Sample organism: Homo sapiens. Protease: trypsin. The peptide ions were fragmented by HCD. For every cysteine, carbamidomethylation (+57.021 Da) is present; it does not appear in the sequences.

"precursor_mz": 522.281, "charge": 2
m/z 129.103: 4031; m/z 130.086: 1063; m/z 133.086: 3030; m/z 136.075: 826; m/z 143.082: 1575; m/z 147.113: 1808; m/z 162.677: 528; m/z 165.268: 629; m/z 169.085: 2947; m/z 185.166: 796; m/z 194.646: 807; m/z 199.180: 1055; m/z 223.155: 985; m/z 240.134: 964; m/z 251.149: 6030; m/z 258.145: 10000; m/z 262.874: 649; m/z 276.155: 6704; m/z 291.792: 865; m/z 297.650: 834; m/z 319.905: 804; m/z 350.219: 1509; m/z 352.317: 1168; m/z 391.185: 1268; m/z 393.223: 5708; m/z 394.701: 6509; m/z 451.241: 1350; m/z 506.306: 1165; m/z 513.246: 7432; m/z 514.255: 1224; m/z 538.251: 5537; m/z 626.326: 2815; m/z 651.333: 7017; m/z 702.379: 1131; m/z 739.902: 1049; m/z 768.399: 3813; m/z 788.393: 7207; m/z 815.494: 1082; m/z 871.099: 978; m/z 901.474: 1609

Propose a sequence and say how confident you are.
(carb)-VIHLFDEK
Probability: 0.99

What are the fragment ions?
129.10 = y1-H2O | 130.09 = y1-NH3 | 143.08 = b1 | 147.11 = y1 | 223.16 = int IH-CO | 251.15 = int IH | 258.15 = y2-H2O | 276.16 = y2 | 391.19 = y3 | 393.22 = b3 | 394.70 = y6^2+ | 451.24 = y7^2+ | 506.31 = b4 | 513.25 = int HLFD | 538.25 = y4 | 651.33 = y5 | 768.40 = b6 | 788.39 = y6 | 901.47 = y7